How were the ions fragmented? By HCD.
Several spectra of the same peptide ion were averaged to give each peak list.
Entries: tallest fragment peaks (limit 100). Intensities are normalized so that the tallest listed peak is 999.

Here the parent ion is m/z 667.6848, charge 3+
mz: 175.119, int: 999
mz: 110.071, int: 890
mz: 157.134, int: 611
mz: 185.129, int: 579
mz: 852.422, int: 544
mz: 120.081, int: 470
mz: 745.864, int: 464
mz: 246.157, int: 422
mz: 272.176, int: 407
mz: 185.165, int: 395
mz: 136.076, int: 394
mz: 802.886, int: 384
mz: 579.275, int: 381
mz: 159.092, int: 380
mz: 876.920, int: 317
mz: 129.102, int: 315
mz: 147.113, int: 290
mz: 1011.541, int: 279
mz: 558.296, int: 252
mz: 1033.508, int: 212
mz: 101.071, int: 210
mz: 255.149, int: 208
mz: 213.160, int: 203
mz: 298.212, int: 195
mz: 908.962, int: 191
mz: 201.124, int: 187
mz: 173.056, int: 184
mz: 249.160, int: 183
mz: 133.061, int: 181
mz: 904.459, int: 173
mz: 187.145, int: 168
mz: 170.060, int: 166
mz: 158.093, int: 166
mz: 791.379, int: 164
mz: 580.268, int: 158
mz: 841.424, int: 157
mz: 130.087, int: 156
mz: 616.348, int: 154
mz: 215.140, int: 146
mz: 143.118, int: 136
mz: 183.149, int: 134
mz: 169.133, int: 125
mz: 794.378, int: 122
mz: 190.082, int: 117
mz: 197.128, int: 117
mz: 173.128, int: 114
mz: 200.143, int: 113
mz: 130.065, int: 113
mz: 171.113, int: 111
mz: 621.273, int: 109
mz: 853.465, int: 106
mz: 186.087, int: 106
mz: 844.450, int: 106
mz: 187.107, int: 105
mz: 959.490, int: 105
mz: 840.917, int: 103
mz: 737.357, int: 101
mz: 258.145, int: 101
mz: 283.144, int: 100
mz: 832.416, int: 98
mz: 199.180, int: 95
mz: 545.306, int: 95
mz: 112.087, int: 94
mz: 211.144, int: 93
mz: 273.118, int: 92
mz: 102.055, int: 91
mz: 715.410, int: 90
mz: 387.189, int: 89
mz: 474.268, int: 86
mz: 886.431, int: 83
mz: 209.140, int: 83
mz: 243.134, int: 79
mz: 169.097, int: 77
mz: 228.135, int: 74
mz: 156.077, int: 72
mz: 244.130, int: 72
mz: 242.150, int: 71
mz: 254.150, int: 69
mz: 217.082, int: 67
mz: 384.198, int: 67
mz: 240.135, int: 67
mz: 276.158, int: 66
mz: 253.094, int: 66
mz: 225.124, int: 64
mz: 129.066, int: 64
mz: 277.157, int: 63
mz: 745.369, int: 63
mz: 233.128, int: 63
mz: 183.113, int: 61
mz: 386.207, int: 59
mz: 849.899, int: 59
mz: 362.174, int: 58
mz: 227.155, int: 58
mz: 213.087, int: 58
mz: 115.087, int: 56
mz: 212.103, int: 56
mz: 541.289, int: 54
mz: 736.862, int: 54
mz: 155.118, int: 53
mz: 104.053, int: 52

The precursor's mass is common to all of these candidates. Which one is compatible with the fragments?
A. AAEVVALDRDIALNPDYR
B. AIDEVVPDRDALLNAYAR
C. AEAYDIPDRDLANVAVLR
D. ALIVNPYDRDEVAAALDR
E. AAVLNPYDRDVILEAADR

D
Ion matches (b and y): 3 for A, 4 for B, 1 for C, 14 for D and 4 for E.

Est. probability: 0.99
Explained peaks: E immonium 102.055, R-NH3 immonium 112.087, Y immonium 136.076, a2 157.134, y1-NH3 158.093, y1 175.119, b2 185.129, int(VAA) 242.150, y2-NH3 273.118, b3 298.212, y3-NH3 386.207, y4 474.268, y5 545.306, y10²⁺ 558.296, y6 616.348, y7 715.410, y13-H2O²⁺ 736.862, y13-NH3²⁺ 737.357, y13²⁺ 745.864, y14-NH3²⁺ 794.378, y14²⁺ 802.886, y8 844.450, y15²⁺ 852.422, y16²⁺ 908.962, y9 959.490